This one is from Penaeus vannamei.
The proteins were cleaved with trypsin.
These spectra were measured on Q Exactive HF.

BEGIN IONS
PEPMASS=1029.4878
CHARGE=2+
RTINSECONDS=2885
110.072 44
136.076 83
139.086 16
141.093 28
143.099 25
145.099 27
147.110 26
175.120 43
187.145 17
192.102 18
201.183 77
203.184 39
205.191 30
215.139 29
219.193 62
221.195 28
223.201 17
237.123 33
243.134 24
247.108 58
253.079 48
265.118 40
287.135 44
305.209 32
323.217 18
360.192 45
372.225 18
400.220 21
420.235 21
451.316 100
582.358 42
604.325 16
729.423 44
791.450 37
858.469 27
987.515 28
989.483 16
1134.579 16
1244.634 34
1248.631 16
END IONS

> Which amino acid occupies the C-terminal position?
Lysine [K].

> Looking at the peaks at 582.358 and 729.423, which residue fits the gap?
They sit 147.065 apart, and that matches phenylalanine (F) (residue mass 147.068).

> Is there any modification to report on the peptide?
Yes, an iTRAQ 8-plex tag on K14.

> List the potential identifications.
YTLESSENFEEFMK[iTRAQ8plex]
Posterior probability: 0.99

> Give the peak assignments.
y1 451.316, immonium Y 136.076, b2-H2O 247.108, b3-H2O 360.192, y3 729.423, y2 582.358, b2 265.118, a2 237.123, y5 987.515, y4 858.469, y7 1248.631, y6 1134.579